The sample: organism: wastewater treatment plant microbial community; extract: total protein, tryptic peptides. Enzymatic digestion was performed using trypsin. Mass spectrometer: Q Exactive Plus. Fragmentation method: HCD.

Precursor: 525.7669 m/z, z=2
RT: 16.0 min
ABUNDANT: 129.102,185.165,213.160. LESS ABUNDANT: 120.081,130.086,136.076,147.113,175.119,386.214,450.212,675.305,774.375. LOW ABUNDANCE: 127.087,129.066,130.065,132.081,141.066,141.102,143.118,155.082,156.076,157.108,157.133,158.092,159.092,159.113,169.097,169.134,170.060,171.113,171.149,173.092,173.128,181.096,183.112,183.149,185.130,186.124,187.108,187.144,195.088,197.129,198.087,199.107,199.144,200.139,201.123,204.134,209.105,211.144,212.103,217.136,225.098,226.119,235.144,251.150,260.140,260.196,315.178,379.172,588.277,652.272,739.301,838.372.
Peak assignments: 157.108 -> y1-H2O, 158.092 -> y1-NH3, 175.119 -> y1, 185.165 -> a2, 213.160 -> b2, 315.178 -> y3-CH4SO, 379.172 -> y3, 386.214 -> y4-CH4SO, 450.212 -> y4, 588.277 -> y6-CH4SO, 652.272 -> y6, 675.305 -> y7-CH4SO, 739.301 -> y7, 774.375 -> y8-CH4SO, 838.372 -> y8
Shortlist:
* LVVSSDAGM(ox)R: 99%
Mods: oxidation on M9
Monoisotopic mass: 1049.5175 Da
Share of listed intensity explained: 45%
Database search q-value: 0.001
Residues the ladder does not order: L1-V2, S5-D6, G8-M9